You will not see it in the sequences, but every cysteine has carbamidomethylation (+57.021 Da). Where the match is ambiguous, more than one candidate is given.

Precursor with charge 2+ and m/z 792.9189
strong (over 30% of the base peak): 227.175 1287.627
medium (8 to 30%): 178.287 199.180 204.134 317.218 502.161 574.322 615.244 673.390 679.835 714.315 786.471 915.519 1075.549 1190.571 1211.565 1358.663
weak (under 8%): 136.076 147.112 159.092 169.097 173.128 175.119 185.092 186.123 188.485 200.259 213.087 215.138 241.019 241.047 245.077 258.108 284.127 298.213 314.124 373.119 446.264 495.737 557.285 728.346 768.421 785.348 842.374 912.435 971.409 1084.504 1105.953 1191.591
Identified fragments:
m/z 147.11: y(1)
m/z 169.10: internal AP
m/z 185.09: internal PD-CO
m/z 186.12: y(2)-H2O
m/z 199.18: a(2)
m/z 204.13: y(2)
m/z 213.09: internal PD
m/z 227.18: b(2)
m/z 258.11: internal QE
m/z 284.13: internal APD
m/z 298.21: b(3)
m/z 317.22: y(3)
m/z 373.12: internal PDC
m/z 446.26: y(4)
m/z 502.16: internal PDCE
m/z 574.32: y(5)
m/z 615.24: internal PDCEI
m/z 673.39: y(6)
m/z 679.84: y(12)++
m/z 714.32: internal PDCEIV
m/z 786.47: y(7)
m/z 915.52: y(8)
m/z 1075.55: y(9)
m/z 1190.57: y(10)
m/z 1287.63: y(11)
m/z 1358.66: y(12)
Possible identities:
#1 LLAPDCEIVQELGK	confident, 99%
Mods: only the fixed ones
Formula: C69H117N17O23S
Backbone bonds with an ion: 12 of 13
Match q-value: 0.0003
Measured neutral mass: 1583.823 Da

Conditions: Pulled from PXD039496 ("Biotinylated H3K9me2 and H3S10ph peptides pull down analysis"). The sample originates from Mus musculus. Recorded for this sample: strain: EGFP-SSC cell line; material: spermatogonial stem cell lysate; time: 48 h differentiation co-culture; extract: biotin-streptavidin peptide pull-down, on-bead digest. Protease used: trypsin. Data acquired on Orbitrap Fusion Lumos. Charge deconvolution was applied to those fragments whose charge was readable.